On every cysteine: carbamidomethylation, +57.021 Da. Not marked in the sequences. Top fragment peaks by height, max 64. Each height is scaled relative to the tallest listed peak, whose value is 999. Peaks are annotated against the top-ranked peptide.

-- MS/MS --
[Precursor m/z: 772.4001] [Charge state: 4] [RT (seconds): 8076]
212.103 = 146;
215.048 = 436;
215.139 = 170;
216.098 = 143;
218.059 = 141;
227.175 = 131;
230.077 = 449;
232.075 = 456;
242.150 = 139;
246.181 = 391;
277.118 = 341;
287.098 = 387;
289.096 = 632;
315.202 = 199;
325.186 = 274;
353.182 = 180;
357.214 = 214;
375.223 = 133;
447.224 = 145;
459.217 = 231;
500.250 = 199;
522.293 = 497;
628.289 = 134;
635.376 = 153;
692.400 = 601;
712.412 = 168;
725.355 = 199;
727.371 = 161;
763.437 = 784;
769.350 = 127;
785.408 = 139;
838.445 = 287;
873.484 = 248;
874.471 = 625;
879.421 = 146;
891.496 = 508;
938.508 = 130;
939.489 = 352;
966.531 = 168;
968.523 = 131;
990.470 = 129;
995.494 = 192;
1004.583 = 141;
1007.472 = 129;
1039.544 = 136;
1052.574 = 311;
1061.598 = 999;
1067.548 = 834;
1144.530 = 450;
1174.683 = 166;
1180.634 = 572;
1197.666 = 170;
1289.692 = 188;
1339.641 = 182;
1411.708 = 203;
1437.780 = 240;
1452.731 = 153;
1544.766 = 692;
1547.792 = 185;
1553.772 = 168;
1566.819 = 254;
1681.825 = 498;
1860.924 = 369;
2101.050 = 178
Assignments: [(232.075, "b2+"), (242.150, "internal-AGL"), (246.181, "y2+"), (289.096, "b3+"), (357.214, "y3-H2O+"), (375.223, "y3+"), (447.224, "internal-GLFE"), (522.293, "y4+"), (635.376, "y5+"), (692.400, "y6+"), (763.437, "y7+"), (838.445, "y15++"), (873.484, "y8-H2O+"), (874.471, "y8-NH3+"), (891.496, "y8+"), (1004.583, "y9+"), (1061.598, "y10+"), (1174.683, "y11+"), (1289.692, "y12+"), (1411.708, "b13+"), (1547.792, "y14+")]
Peptide candidates: {"ACGATIVNRPEEIKEEDIGIQAGLFEVK": "high"}
Modifications: only the fixed ones
Elemental formula: C134H220N36O45S
Cleavages seen: 15 of 27
Protein match: T-complex protein 1 subunit gamma (A0A3Q0KEY1)
Position in protein: 330-357
Protein's organism: Schistosoma mansoni
Observed mass: 3085.571 Da

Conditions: The biological material was derived from Schistosoma mansoni. Conditions of this sample: material: male head; time: adult, 45 days after mouse infection; sex: male. The proteins were cleaved with trypsin.